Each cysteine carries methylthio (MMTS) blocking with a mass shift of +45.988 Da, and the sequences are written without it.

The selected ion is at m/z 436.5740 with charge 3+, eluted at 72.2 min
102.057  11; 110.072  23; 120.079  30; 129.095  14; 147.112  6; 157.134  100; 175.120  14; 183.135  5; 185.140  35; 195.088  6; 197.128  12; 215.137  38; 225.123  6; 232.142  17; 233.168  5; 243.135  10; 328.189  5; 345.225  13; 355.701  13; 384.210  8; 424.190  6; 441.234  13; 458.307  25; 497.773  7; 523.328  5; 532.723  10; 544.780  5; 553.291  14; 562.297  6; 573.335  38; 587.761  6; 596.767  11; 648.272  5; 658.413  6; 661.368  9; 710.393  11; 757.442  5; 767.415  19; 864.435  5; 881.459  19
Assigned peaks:
- imm(E), 102.06
- imm(H), 110.07
- a2+, 157.13
- y1+, 175.12
- internal GH, 195.09
- internal LE-CO, 215.14
- internal LE-H2O, 225.12
- y2+, 232.14
- internal LE, 243.14
- y3+, 345.23
- y6++, 355.70
- y7++, 384.21
- y8++, 441.23
- y4+, 458.31
- y9++, 497.77
- y10-H2O++, 553.29
- y10++, 562.30
- y5+, 573.34
- y6+, 710.39
- y7+, 767.42
- y8-NH3+, 864.44
- y8+, 881.46
Best match: ALELNGHDLLGR
Assignment confidence: 99%
Formula: C56H94N18O18
Precursor error: +0.6 ppm
Backbone bonds with an ion: 10 of 11
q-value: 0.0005

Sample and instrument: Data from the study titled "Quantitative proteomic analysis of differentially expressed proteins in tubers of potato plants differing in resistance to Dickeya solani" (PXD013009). The analysed material came from Solanum tuberosum. The sample: material: tuber tissue. The proteins were cleaved with trypsin. Mass spectrometer used: Q Exactive.